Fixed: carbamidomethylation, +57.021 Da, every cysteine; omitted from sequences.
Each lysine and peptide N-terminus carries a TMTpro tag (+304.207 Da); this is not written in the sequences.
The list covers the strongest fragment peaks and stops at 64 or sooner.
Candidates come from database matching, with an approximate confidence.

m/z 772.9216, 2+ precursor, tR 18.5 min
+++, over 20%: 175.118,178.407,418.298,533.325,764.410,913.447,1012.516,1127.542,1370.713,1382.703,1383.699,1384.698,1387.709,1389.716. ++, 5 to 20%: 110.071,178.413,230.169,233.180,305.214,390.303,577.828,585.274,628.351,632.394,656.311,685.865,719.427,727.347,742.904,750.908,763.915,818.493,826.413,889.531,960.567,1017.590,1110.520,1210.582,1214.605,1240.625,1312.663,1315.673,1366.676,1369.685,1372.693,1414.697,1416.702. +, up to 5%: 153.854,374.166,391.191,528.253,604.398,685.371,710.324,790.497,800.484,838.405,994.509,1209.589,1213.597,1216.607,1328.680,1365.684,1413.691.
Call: IDVSVAAGHTDR
Posterior probability: 0.99
Runners-up: none
Elemental formula: C59[13C]7H110N18[15N]2O22 | Monoisotopic mass: 1543.8279 Da | Explained intensity: 45% | Bond coverage: 11 of 11 | Protein: GRIP1-associated protein 1 (GRIPAP1, Q4V328) | Position in protein: 759-770 | Species: Homo sapiens
Fragment ions: 1012.516 is y10, 533.325 is b2, 175.118 is y1, 1127.542 is y11, 418.298 is b1, 913.447 is y9, 1370.713 is b11, 764.410 is precursor-NH3++, 763.915 is precursor-H2O++, 390.303 is a1, 1017.590 is b8, 889.531 is b6, 727.347 is y7, 719.427 is b4, 960.567 is b7, 632.394 is b3, 305.214 is intact tag, 110.071 is imm. H, 585.274 is y5, 818.493 is b5, 826.413 is y8, 1110.520 is y11-NH3, 656.311 is y6, 628.351 is b10++, 577.828 is b9++, 685.865 is b11++, 800.484 is b5-H2O, 528.253 is y4, 994.509 is y10-H2O, 790.497 is a5, 374.166 is y3-NH3, 604.398 is a3, 710.324 is y7-NH3, 391.191 is y3

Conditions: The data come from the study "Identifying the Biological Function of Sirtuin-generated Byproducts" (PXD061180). The sample analysed here came from Homo sapiens. Sample details: strain: HCT116; material: cell lysate; extract: soluble fraction after 48-58 °C heat gradient; multiplexed treatments: water control, O-acetyl-ADP-ribose, ADP-ribose, nicotinamide, NAD, AMP (1 mM each). Proteins were proteolysed with trypsin. Note that the data were acquired on Orbitrap Fusion Lumos with HCD fragmentation.